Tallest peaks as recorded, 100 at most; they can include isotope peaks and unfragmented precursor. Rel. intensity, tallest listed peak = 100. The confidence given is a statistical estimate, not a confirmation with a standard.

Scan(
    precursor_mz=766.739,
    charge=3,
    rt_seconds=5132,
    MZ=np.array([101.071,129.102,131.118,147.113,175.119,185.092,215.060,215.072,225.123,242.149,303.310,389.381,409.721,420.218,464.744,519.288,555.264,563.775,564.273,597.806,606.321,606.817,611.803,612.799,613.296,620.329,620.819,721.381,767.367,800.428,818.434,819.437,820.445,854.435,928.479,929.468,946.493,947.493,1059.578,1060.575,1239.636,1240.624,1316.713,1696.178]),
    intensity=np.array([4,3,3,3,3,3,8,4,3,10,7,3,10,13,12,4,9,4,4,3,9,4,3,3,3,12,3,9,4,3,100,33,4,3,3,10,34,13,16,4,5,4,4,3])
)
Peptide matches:
1. SPNDKAQLQSGLIQPTTVTSGR 0.99
PTMs: none
Calculated mass: 2297.1975 Da
Backbone bonds with an ion: 13 of 21
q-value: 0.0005
Measured neutral mass: 2297.195 Da
Order taken from the database: S1-P2, N3-A6, Q7-L8, S10-G11, T19-G21
Ions assigned: 175.119 y1+ +R | 420.218 y4+ +TSG | 519.288 y5+ +V | 620.329 y6+ +T | 721.381 y7+ +T | 818.434 y8+ +P | 409.721 y8++ | 946.493 y9+ +Q | 1059.578 y10+ +I | 1316.713 y13+ +SGL | 185.092 b2+ +SP | 613.296 b6+ | 854.435 b8+ +QL | 563.775 b11++ +QSG | 1239.636 b12+ +L | 800.428 y8-H2O+ | 928.479 y9-H2O+ | 929.468 y9-NH3+ | 464.744 y9-H2O++ | 555.264 b11-NH3++ | 611.803 b12-NH3++ | 242.149 internal QL | 101.071 immonium Q | 564.273 b11++ isotope | 819.437 y8+ isotope | 820.445 y8+ 2nd isotope | 947.493 y9+ isotope | 1060.575 y10+ isotope

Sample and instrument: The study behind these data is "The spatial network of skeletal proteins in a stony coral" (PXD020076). Taxonomy: Stylophora pistillata. The study maps spatial protein–protein interactions among the organic matrix proteins embedded in the skeleton of the stony coral Stylophora pistillata. Cleaned, powdered skeleton was chemically cross-linked with BS3, then decalcified in EDTA, giving EDTA-soluble and EDTA-insoluble protein fractions. Cross-linked peptides were identified by tandem mass spectrometry to build interaction networks. Recorded for this sample: material: skeleton (cleaned skeletal powder); treatment: BS3 cross-linking; extract: EDTA-soluble skeletal organic matrix. Enzyme: trypsin. Instrument: Q Exactive HF.